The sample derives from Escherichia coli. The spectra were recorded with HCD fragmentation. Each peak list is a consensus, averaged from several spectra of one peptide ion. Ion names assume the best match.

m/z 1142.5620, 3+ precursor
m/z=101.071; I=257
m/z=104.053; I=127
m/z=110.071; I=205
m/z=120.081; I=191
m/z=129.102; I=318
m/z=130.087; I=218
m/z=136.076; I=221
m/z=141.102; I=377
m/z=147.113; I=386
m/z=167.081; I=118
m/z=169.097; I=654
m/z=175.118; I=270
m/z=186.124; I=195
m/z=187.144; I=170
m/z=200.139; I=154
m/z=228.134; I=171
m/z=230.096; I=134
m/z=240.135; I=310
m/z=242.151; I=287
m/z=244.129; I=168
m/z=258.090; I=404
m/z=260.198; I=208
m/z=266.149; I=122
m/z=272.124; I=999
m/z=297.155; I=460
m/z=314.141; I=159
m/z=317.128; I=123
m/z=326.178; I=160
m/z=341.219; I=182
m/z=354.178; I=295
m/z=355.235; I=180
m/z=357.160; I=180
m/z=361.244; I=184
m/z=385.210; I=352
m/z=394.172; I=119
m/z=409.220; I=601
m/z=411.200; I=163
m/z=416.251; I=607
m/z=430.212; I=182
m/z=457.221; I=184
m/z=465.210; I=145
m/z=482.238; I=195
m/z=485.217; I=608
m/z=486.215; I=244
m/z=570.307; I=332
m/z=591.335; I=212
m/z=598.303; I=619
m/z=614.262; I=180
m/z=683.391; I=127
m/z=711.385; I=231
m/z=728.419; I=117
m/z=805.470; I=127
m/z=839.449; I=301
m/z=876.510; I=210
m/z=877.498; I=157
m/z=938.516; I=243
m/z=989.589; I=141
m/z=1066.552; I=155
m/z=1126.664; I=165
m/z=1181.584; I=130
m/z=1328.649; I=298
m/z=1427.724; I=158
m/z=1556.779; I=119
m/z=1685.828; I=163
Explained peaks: 147.113 y1+ | 260.198 y2+ | 361.244 y3+ | 591.335 y5+ | 805.470 y7+ | 876.510 y8+ | 989.589 y9+ | 1126.664 y10+ | 169.097 b2+ | 240.135 b3+ | 297.155 b4+ | 354.178 b5+ | 485.217 b6+ | 598.303 b7+ | 711.385 b8+ | 839.449 b9+ | 938.516 b10+ | 129.102 y1-H2O+ | 130.087 y1-NH3+ | 141.102 a2+ | 326.178 a5+ | 457.221 a6+ | 570.307 a7+ | 683.391 a8+ | 200.139 QV-CO internal | 228.134 QV internal | 242.151 LQ internal | 317.128 AGGM internal | 341.219 LQV internal | 355.235 LLQ internal | 101.071 Q immonium | 104.053 M immonium | 110.071 H immonium | 120.081 F immonium | 486.215 b6+ iso1
Putative IDs:
* PAAGGMLLQVMPAQN[Deamidated]AQQDDFDHLATLTETIK (confidence 98%)
Molecular formula: C148H237N39O50S2
Theoretical neutral mass: 3424.6643 Da
Share of listed intensity explained: 57%
Bonds covered: 17 of 31
Taxon: Escherichia coli